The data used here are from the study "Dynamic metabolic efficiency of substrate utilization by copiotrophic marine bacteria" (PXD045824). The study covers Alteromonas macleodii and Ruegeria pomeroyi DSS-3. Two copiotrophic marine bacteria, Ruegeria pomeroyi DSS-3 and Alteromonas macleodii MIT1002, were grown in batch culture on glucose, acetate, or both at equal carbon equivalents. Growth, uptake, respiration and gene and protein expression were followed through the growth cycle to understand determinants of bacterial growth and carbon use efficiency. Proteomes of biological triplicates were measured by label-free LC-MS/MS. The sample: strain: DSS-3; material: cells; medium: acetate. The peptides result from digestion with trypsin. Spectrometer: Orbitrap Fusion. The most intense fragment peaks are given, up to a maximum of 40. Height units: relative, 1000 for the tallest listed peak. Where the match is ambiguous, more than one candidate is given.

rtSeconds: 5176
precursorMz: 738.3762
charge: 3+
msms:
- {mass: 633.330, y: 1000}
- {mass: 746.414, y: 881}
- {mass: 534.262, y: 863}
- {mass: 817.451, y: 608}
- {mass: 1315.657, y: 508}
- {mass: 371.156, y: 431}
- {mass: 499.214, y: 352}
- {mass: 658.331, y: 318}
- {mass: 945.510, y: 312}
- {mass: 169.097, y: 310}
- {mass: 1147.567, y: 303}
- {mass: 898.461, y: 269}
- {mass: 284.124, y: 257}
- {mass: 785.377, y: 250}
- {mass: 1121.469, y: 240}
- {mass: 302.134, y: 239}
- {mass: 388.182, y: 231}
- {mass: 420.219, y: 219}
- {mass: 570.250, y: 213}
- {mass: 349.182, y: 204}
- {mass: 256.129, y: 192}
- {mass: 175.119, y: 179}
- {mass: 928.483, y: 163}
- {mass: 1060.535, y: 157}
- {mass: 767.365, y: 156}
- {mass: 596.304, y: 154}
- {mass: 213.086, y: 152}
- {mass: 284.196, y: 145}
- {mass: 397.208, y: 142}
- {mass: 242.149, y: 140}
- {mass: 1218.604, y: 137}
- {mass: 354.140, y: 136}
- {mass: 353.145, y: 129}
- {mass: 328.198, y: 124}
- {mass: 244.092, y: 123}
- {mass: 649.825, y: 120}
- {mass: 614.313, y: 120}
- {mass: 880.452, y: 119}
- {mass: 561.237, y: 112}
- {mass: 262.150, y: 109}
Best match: ETALQAGGGIPASDQALVNASSR
Chance of being right: 0.99
Modified residues: none; Calculated mass: 2212.1084 Da; Matched intensity: 91%; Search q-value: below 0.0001
Assigned peaks: 169.10 (internal PA), 175.12 (y1), 213.09 (b2-H2O), 242.15 (internal LQ), 244.09 (internal DQ), 256.13 (internal PAS), 262.15 (y2), 284.12 (b3-H2O), 284.20 (internal ALV), 302.13 (b3), 349.18 (y3), 371.16 (internal PASD), 397.21 (b4-H2O), 420.22 (y4), 499.21 (internal PASDQ), 534.26 (y5), 570.25 (internal PASDQA), 596.30 (b6-H2O), 614.31 (b6), 633.33 (y6), 649.83 (y13-NH3^2), 658.33 (y13^2), 746.41 (y7), 767.37 (b9-H2O), 785.38 (b9), 817.45 (y8), 880.45 (b10-H2O), 898.46 (b10), 928.48 (y9-NH3), 945.51 (y9), 1060.54 (y10), 1147.57 (y11), 1218.60 (y12), 1315.66 (y13)